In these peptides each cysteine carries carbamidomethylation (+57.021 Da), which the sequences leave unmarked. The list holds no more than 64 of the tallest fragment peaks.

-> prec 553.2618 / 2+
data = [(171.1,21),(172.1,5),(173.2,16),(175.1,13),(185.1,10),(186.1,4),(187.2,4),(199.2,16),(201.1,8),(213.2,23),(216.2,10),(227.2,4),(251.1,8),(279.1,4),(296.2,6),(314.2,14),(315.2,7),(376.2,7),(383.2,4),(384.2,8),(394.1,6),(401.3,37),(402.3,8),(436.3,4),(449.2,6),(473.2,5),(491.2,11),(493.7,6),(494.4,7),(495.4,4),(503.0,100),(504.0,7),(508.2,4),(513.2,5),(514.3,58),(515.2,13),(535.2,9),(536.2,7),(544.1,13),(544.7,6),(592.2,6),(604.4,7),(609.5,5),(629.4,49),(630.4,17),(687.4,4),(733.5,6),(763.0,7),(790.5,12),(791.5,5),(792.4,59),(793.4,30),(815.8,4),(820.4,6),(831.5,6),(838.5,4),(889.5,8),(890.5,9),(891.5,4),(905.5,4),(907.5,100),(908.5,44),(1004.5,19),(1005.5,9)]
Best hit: TPDYDLPER
Probability correct: 99%
Runners-up: none
Molecular formula: C48H72N12O18
Error: +0.3 ppm
Bond coverage: 7 of 8
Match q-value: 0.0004
Neutral mass: 1104.509 Da
Stretches of unproven order: P7-E8
Fragment matches:
a2+ 171.1
y1+ 175.1
b2+ 199.2
b3-H2O+ 296.2
b3+ 314.2
y3-H2O+ 383.2
y3-NH3+ 384.2
y3+ 401.3
y3+ isotope 402.3
a4+ 449.2
y8++ 503.0
y4+ 514.3
y4+ isotope 515.2
precursor-H2O++ 544.1
b5+ 592.2
y5+ 629.4
y5+ isotope 630.4
b6-H2O+ 687.4
y6+ 792.4
y6+ isotope 793.4
y7-H2O+ 889.5
y7-NH3+ 890.5
y7-NH3+ isotope 891.5
y7+ 907.5
y7+ isotope 908.5
y8+ 1004.5
y8+ isotope 1005.5

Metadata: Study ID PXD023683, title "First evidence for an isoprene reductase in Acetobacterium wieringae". The sample: organism: enrichment culture (Acetobacterium wieringae and Comamonas sp.); material: cells; medium: H2/bicarbonate minimal medium; treatment: isoprene; time: 10 days. The sample was digested using trypsin. MS/MS on Orbitrap Fusion Lumos, fragmentation by HCD. Low-resolution MS/MS; allow 0.5 m/z on fragment masses.